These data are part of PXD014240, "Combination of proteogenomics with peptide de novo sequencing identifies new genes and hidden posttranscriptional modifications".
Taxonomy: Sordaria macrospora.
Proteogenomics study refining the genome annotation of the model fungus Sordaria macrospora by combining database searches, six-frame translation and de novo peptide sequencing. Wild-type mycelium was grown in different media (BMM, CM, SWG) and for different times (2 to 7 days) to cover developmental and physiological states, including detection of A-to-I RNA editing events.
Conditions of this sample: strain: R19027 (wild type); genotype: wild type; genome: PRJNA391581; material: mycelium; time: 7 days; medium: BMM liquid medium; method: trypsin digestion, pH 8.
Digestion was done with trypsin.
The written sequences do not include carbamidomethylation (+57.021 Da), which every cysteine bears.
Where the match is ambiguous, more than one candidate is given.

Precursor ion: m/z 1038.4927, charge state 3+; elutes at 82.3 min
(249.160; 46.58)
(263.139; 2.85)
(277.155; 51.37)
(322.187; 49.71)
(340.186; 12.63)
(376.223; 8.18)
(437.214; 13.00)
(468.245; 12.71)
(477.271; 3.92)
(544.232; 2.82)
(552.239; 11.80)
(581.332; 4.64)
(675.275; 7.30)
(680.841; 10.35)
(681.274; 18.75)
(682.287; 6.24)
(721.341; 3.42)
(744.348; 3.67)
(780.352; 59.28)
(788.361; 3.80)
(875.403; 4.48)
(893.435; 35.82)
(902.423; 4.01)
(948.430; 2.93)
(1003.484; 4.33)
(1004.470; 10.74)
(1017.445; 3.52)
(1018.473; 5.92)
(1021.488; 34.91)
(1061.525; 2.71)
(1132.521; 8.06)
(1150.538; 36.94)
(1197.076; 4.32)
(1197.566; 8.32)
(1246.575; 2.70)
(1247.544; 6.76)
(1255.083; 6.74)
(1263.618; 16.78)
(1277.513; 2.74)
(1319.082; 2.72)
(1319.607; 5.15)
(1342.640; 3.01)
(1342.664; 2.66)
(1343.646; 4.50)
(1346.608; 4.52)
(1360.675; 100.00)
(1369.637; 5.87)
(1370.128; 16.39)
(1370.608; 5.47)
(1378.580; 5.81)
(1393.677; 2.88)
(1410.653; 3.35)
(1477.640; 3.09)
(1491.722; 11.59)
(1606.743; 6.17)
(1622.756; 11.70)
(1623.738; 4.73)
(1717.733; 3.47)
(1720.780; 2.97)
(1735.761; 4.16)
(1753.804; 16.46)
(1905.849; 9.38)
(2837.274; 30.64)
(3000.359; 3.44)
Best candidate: IYVTEN[Deamidated]GTSLKGENDMPLEQIVEDDFR 95%
Modifications: deamidation on N6
Calculated monoisotopic mass: 3112.4547 Da
Mass error: +0.5 ppm
Explained intensity: 79%
Bonds covered: 17 of 26
Protein match: beta-glucosidase (SMACR_02293, A0A8S8ZHS7)
Species: Sordaria macrospora
Observed mass: 3112.456 Da
Order not shown by the fragments: E5-N6, G7-E13, V22-E23, F26-R27
Explained peaks: y2+ at 322.187; y3+ at 437.214; y4+ at 552.239; y6+ at 780.352; y7+ at 893.435; y8+ at 1021.488; y9+ at 1150.538; y10+ at 1263.618; y11+ at 1360.675; y11++ at 680.841; y12+ at 1491.722; y13+ at 1606.743; y14+ at 1720.780; y21++ at 1197.076; y24++ at 1369.637; y26+ at 3000.359; b2+ at 277.155; b3+ at 376.223; b4+ at 477.271; b6+ at 721.341; b13+ at 1393.677; b15+ at 1622.756; b16+ at 1753.804; y8-H2O+ at 1003.484; y8-NH3+ at 1004.470; y9-H2O+ at 1132.521; y11-H2O+ at 1342.664; y11-NH3+ at 1343.646; y25-NH3++ at 1410.653; b9-H2O+ at 948.430; b10-H2O+ at 1061.525; a2+ at 249.160; int(YV) at 263.139; int(PLE) at 340.186; int(PLEQ) at 468.245; int(PLEQI) at 581.332; y24++ iso1 at 1370.128